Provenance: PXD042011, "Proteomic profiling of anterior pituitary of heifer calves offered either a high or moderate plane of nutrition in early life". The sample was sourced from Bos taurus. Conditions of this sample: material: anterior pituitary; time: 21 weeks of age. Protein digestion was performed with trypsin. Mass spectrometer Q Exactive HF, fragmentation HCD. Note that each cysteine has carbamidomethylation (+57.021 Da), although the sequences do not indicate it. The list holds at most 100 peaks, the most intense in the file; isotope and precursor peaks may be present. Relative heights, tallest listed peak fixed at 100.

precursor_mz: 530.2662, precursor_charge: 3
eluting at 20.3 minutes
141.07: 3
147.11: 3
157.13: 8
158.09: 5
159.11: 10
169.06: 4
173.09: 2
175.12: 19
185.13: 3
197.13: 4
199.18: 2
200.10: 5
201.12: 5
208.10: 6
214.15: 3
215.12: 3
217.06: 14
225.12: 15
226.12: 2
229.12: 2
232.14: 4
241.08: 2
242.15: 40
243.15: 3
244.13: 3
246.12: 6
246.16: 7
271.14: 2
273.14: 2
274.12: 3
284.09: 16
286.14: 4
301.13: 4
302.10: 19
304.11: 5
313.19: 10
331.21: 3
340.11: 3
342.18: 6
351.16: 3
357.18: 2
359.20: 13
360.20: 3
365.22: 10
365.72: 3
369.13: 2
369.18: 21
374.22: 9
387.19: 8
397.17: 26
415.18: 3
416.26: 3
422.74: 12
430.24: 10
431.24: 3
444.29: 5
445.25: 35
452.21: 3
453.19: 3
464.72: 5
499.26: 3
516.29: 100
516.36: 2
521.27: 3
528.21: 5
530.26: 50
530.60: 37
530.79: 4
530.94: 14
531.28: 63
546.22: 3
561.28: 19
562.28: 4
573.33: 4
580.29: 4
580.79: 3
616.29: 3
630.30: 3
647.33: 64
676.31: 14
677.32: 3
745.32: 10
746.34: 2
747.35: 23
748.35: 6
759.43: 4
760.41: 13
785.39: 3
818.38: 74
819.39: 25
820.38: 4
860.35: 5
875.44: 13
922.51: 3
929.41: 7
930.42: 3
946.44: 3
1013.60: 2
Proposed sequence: SWRGEEDRELVGR
Probability: 90%
Molecular formula: C66H105N23O23; Calculated monoisotopic mass: 1587.7754 Da; Intensity explained: 19%; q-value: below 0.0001; Taxon: Bos taurus; Residues whose order the peaks leave open: S1-W2
Peak annotations:
| m/z | ion |
|---|---|
| 158.09 | y(1)-NH3 |
| 175.12 | y(1) |
| 215.12 | y(2)-NH3 |
| 232.14 | y(2) |
| 244.13 | b(4)²⁺ |
| 246.12 | a(2) |
| 274.12 | b(2) |
| 331.21 | y(3) |
| 365.22 | y(6)²⁺ |
| 365.72 | y(6)²⁺ M+1 |
| 422.74 | y(7)²⁺ |
| 444.29 | y(4) |
| 530.26 | prec³⁺ |
| 530.60 | prec³⁺ M+1 |
| 530.94 | prec³⁺ M+2 |
| 573.33 | y(5) |
| 580.29 | y(10)²⁺ |
| 580.79 | y(10)²⁺ M+1 |
| 616.29 | b(5) |
| 745.32 | b(6) |
| 860.35 | b(7) |
Probable second peptide in the scan: EGDLMAAQAR/2 at m/z 531.26, with y(2) 246.16, b(3) 302.10, y(3) 374.22, b(4) 415.18, y(4) 445.25, y(5) 516.29, y(6) 647.33, y(7) 760.41, y(8) 875.44